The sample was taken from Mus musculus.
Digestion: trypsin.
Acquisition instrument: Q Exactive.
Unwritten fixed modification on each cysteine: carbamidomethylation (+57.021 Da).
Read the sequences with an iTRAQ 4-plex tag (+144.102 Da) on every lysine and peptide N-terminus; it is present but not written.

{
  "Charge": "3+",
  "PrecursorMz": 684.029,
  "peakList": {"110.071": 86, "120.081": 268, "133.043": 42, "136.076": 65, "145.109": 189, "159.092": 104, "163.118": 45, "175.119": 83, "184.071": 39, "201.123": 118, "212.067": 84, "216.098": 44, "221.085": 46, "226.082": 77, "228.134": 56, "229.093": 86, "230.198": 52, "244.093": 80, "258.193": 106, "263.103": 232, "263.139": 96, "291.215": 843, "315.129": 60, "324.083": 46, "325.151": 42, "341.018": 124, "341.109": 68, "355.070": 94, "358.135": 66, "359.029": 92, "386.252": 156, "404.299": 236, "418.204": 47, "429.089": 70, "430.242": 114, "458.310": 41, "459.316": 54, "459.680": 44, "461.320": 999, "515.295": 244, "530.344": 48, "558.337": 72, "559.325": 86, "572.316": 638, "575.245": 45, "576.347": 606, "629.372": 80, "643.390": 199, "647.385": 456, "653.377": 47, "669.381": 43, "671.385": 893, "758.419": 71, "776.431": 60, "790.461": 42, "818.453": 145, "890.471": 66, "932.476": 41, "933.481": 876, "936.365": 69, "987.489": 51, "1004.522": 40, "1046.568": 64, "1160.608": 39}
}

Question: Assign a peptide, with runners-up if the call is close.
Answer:
1) IQEGVFDINNEAN(+0.98)GIK - high

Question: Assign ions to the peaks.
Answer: 291.215 [y1]; 404.299 [y2]; 461.320 [y3]; 576.347 [y4]; 647.385 [y5]; 776.431 [y6]; 890.471 [y7]; 1004.522 [y8]; 258.193 [b1]; 386.252 [b2]; 515.295 [b3]; 572.316 [b4]; 671.385 [b5]; 818.453 [b6]; 933.481 [b7]; 1046.568 [b8]; 1160.608 [b9]; 558.337 [y4-H2O]; 559.325 [y4-NH3]; 758.419 [y6-H2O]; 987.489 [y8-NH3]; 653.377 [b5-H2O]; 230.198 [a1]; 643.390 [a5]; 790.461 [a6]; 216.098 [internal-NE-CO]; 226.082 [internal-NE-H2O]; 228.134 [internal-IN]; 229.093 [internal-NN]; 244.093 [internal-NE]; 263.103 [internal-FD]; 315.129 [internal-QEG]; 358.135 [internal-NNE]; 120.081 [immonium F]; 145.109 [tag ion]

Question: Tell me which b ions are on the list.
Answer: b1, b2, b3, b4, b5, b6, b7, b8 and b9.

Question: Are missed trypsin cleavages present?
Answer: None were missed.

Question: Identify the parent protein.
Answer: Ras-related protein Rab-2A (Rab2a, P53994), residues 171 to 186.